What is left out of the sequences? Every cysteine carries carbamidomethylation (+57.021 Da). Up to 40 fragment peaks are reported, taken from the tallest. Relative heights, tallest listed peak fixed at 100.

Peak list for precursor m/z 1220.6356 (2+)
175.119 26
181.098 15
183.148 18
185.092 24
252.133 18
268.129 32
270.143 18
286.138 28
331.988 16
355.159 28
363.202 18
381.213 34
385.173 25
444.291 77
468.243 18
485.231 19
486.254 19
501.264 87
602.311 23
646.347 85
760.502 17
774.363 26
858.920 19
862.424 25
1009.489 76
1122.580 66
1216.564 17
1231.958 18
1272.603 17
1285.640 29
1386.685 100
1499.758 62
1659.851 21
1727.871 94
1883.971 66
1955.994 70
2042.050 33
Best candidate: SPTLSAGVDLLTYLFTDSDGLVR
Reliability: firm, 99%
Modified residues: none
Theoretical neutral mass: 2439.2533 Da
Matched intensity: 65%
Bond coverage: 15 of 22
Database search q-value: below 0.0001
Protein match: Acetyl-coa carboxylase (ACC1, B7G7S4)
Location: 995-1017
Species: Phaeodactylum tricornutum
Residues the ladder does not order: S1-P2, G7-V8, D9-L10, T16-D17, S18-D19, G20-V22
Assigned peaks:
175.119  y1
185.092  b2
268.129  b3-H2O
286.138  b3
381.213  b4-H2O
444.291  y4
468.243  b5-H2O
486.254  b5
646.347  y6
862.424  y8
1009.489  y9
1122.580  y10
1285.640  y11
1386.685  y12
1499.758  y13
1727.871  y15
1883.971  y17
2042.050  y19

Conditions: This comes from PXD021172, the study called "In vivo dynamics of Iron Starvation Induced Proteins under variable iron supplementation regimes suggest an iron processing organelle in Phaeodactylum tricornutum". Sampled organism(s): Phaeodactylum tricornutum. The peptides come from proteins digested with trypsin. Which instrument? Q Exactive Plus.